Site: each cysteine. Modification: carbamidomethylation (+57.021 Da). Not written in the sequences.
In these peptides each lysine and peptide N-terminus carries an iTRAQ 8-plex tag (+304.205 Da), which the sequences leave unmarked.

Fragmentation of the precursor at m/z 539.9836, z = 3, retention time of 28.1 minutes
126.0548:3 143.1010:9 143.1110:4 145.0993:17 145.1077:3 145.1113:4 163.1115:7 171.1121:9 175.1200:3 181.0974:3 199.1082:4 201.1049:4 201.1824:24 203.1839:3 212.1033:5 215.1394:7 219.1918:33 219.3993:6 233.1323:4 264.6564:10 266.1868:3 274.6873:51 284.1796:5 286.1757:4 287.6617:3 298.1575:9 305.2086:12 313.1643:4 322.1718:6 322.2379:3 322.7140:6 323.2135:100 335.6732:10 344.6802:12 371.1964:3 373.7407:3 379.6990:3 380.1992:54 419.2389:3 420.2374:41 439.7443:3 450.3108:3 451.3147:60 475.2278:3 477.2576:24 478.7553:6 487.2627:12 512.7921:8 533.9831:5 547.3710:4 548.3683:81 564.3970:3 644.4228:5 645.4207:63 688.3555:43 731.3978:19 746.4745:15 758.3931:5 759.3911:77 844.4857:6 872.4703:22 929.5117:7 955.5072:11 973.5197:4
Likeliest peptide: DGPNALTPPK
ID confidence: 0.99
Modified residues: only the fixed ones
Monoisotopic mass: 1616.9347 Da
Mass error: -3.6 ppm
Bonds covered: 8 of 9
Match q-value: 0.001
Order not fixed by the main ion series: P3-N4
Annotated peaks:
y1 +K: 451.3147
y2 +P: 548.3683
y2++: 274.6873
y3 +P: 645.4207
y3++: 323.2135
y4 +T: 746.4745
y4++: 373.7407
b1 +D: 420.2374
b2 +G: 477.2576
b4 +PN: 688.3555
b5 +A: 759.3911
b6 +L: 872.4703
b7 +T: 973.5197
b7-H2O: 955.5072
a5: 731.3978
prec-H2O+++: 533.9831
internal-TP-CO: 171.1121
internal-TP-H2O: 181.0974
internal-TP: 199.1082
internal-PN: 212.1033
internal-LT: 215.1394
internal-ALT: 286.1757
whole tag: 305.2086

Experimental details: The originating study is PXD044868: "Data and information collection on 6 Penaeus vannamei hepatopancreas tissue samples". In terms of species, the sample is from Penaeus vannamei. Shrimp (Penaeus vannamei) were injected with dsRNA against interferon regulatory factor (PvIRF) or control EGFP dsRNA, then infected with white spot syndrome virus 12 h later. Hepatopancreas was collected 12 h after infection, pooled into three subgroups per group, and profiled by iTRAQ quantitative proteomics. Hepatopancreas protein extraction, iTRAQ labelling of pooled subgroups (3 per group), LC-MS/MS on a Q Exactive HF. Conditions of this sample: material: hepatopancreas; treatment: white spot syndrome virus infection; time: 12 h post infection. Peptides were generated by digestion with trypsin. Tandem mass spectra were obtained on Q Exactive HF.